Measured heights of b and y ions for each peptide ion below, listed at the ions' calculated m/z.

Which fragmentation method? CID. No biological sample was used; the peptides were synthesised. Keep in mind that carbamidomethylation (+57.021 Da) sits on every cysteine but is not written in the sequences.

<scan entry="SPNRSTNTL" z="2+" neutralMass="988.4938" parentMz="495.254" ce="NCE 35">
<mz>185.092 233.150 347.193 379.183 403.212 429.707 448.240 451.738 455.236 535.272 542.268 643.316 691.373 757.359 805.416 858.406</mz>
<rel>0.07 0.35 0.08 0.11 0.20 1.00 0.05 0.19 0.33 0.07 0.13 0.32 0.05 0.65 0.15 0.17</rel>
<ann>"b2" "y2" "y3" "b7 2+" "y7 2+" "b8 2+" "y4" "y8 2+" "b4" "y5" "b5" "b6" "y6" "b7" "y7" "b8"</ann>
</scan>

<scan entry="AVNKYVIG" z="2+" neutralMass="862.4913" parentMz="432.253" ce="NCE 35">
<mz>171.113 189.123 285.156 288.192 338.195 347.200 394.737 396.734 413.251 451.255 576.314 579.350 675.382 693.393 788.466</mz>
<rel>0.16 0.19 0.03 0.01 0.04 0.02 1.00 0.03 0.03 0.03 0.02 0.04 0.70 0.61 0.04</rel>
<ann>"b2" "y2" "b3" "y3" "b6 2+" "y6 2+" "b7 2+" "y7 2+" "b4" "y4" "b5" "y5" "b6" "y6" "b7"</ann>
</scan>

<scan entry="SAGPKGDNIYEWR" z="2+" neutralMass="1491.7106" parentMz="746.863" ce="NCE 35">
<mz>361.198 441.246 490.241 498.267 590.791 613.294 639.317 653.304 659.807 667.828 703.347 727.337 766.388 840.421 880.431 995.458 1003.484 1052.480 1132.527 1180.575 1277.627 1318.606 1334.649</mz>
<rel>0.52 0.05 0.08 0.03 0.09 0.18 0.48 0.19 0.02 1.00 0.15 0.03 0.06 0.07 0.38 0.14 0.05 0.86 0.38 0.07 0.04 0.05 0.04</rel>
<ann>"y2" "b5" "y3" "b6" "y9 2+" "b7" "y10 2+" "y4" "b12 2+" "y11 2+" "y12 2+" "b8" "y5" "b9" "y6" "y7" "b10" "y8" "b11" "y9" "y10" "b12" "y11"</ann>
</scan>

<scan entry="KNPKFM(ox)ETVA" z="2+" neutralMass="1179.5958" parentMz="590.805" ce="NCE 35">
<mz>189.123 243.145 290.171 340.198 381.702 419.214 446.223 468.293 469.736 496.747 526.758 546.281 566.249 615.361 713.317 762.397 841.412 891.439 938.465 992.487 1052.508</mz>
<rel>0.02 0.12 0.01 0.04 0.01 0.01 0.14 0.11 0.03 0.19 0.11 1.00 0.11 0.05 0.03 0.08 0.03 0.13 0.51 0.08 0.30</rel>
<ann>"y2" "b2" "y3" "b3" "b6 2+" "y4" "b7 2+" "b4" "y8 2+" "b8 2+" "y9 2+" "b9 2+" "y5" "b5" "y6" "b6" "y7" "b7" "y8" "b8" "y9"</ann>
</scan>

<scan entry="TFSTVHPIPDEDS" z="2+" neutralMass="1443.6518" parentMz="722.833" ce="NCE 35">
<mz>221.077 249.123 336.155 350.119 504.735 536.271 562.199 598.775 612.798 670.312 672.309 673.330 675.283 772.336 883.467 909.395 980.520 1008.463 1095.547 1109.511 1196.543 1224.589</mz>
<rel>0.05 0.04 0.02 0.01 0.04 0.02 0.70 0.03 0.08 0.32 0.02 0.08 0.01 0.06 1.00 0.10 0.01 0.02 0.05 0.05 0.19 0.08</rel>
<ann>"y2" "b2" "b3" "y3" "y9 2+" "b5" "y5" "y11 2+" "b11 2+" "b12 2+" "y12 2+" "b6" "y6" "y7" "b8" "y8" "b9" "y9" "b10" "y10" "y11" "b11"</ann>
</scan>

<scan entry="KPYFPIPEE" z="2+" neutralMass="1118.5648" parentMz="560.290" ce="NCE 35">
<mz>226.155 277.103 374.156 389.218 422.242 486.763 487.240 536.287 584.293 731.361 746.424 843.476 894.424 972.519</mz>
<rel>0.02 0.02 0.88 0.02 0.03 0.07 0.04 0.09 0.06 0.02 1.00 0.02 0.01 0.09</rel>
<ann>"b2" "y2" "y3" "b3" "b7 2+" "b8 2+" "y4" "b4" "y5" "y6" "b6" "b7" "y7" "b8"</ann>
</scan>

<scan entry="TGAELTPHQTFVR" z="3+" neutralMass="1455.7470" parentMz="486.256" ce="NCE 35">
<mz>159.076 230.114 359.156 394.214 404.203 421.256 442.741 468.233 472.240 493.264 518.757 522.303 549.806 573.288 592.291 614.328 641.825 649.846 650.362 670.341 678.357 884.474</mz>
<rel>0.14 0.11 0.16 0.35 0.08 0.14 0.46 0.38 0.24 0.19 0.03 0.11 0.43 0.08 0.08 1.00 0.16 0.84 1.00 0.05 0.57 0.08</rel>
<ann>"b2" "b3" "b4" "y6 2+" "b8 2+" "y3" "y7 2+" "b9 2+" "b5" "y8 2+" "b10 2+" "y4" "y9 2+" "b6" "b11 2+" "y10 2+" "b12 2+" "y11 2+" "y5" "b7" "y12 2+" "y7"</ann>
</scan>

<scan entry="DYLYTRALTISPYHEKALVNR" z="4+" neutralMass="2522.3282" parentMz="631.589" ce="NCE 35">
<mz>251.161 279.098 392.182 409.560 438.570 442.219 476.265 498.761 509.947 547.642 549.285 555.245 565.309 572.352 605.827 613.836 623.355 649.343 651.335 657.352 711.392 713.894 749.087 764.418 820.960 856.478 883.431 996.515 1097.563</mz>
<rel>0.12 0.08 0.04 0.01 0.01 0.02 0.03 0.02 0.04 0.01 0.04 0.02 0.02 0.01 0.02 0.08 0.02 0.02 0.04 0.25 0.75 0.15 1.00 0.29 0.01 0.02 0.04 0.02 0.01</rel>
<ann>"y4 2+" "b2" "b3" "y10 3+" "y11 3+" "b7 2+" "y12 3+" "b8 2+" "y13 3+" "y14 3+" "b9 2+" "b4" "y9 2+" "y5" "b10 2+" "y10 2+" "y16 3+" "b11 2+" "b16 3+" "y11 2+" "y18 3+" "y12 2+" "y19 3+" "y13 2+" "y14 2+" "y15 2+" "b7" "b8" "b9"</ann>
</scan>

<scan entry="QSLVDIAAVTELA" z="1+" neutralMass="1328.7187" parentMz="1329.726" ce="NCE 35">
<mz>543.277 603.335 656.361 674.372 727.398 787.456 798.436 897.504 998.552 1001.551 1127.594 1201.667 1240.678</mz>
<rel>0.02 0.01 0.06 0.02 0.06 0.01 0.13 0.51 0.17 0.02 0.50 0.01 1.00</rel>
<ann>"b5" "y6" "b6" "y7" "b7" "y8" "b8" "b9" "b10" "y10" "b11" "y12" "b12"</ann>
</scan>

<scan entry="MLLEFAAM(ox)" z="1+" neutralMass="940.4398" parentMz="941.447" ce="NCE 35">
<mz>308.127 358.216 455.196 487.258 584.238 634.327 697.323 705.364 776.401 810.407</mz>
<rel>0.04 0.05 0.32 0.09 0.19 0.23 0.24 0.71 1.00 0.04</rel>
<ann>"y3" "b3" "y4" "b4" "y5" "b5" "y6" "b6" "b7" "y7"</ann>
</scan>

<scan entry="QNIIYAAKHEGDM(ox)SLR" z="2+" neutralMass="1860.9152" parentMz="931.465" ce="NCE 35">
<mz>356.193 469.277 522.270 615.798 670.833 694.319 697.330 703.377 744.351 753.872 774.414 810.414 823.361 844.409 867.436 902.509 960.420 1088.515 1159.552 1168.611 1230.590 1340.659 1393.653 1506.737</mz>
<rel>0.10 0.06 0.23 0.13 0.03 0.16 0.06 0.06 0.06 0.19 0.10 0.10 0.19 0.06 1.00 0.19 0.58 0.19 0.19 0.06 0.16 0.23 0.23 0.13</rel>
<ann>"b3" "b4" "y4" "y11 2+" "b12 2+" "y6" "y12 2+" "b6" "b13 2+" "y13 2+" "b7" "y14 2+" "y7" "b15 2+" "y15 2+" "b8" "y8" "y9" "y10" "b10" "y11" "b12" "y12" "y13"</ann>
</scan>